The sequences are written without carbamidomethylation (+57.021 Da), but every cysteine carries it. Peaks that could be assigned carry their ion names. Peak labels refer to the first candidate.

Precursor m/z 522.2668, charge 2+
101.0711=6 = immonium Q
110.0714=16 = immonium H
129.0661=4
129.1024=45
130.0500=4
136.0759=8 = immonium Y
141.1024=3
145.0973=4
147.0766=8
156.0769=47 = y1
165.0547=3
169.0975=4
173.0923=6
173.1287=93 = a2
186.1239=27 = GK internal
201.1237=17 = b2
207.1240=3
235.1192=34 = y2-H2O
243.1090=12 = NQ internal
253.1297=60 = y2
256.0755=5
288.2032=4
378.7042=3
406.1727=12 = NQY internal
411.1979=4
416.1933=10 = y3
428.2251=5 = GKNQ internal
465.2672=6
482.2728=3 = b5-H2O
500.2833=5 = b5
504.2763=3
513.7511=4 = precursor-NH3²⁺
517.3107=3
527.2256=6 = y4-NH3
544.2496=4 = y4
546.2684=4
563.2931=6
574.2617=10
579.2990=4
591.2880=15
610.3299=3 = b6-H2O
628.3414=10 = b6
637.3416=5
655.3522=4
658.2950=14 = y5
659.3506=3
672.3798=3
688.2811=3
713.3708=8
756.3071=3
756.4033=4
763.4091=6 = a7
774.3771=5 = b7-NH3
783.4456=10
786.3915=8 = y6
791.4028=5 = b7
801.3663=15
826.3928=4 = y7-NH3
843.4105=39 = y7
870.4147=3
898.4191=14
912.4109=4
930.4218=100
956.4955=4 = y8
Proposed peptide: SLGKNQYPH (confident)
Modifications: none; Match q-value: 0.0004; Source protein: Large ribosomal subunit protein eL6 (rpl-6, P47991); Neutral mass: 1042.519 Da; Termini: one end was not made by the enzyme; Stretches of unproven order: none

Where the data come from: The specimen is from Caenorhabditis elegans. Conditions of this sample: strain: syp-4::ha(ie29); gfp::cosa-1(meIs8); genotype: HA-tagged SYP-4, GFP-tagged COSA-1; material: meiotic nuclei from germline; time: young adult (48 hours after L1); medium: peptone-enriched nematode growth medium with E. coli OP50; treatment: bait: anti-HA antibody (SYP-4::HA); extract: anti-HA immunoprecipitation, in-gel digestion. Enzyme: chymotrypsin.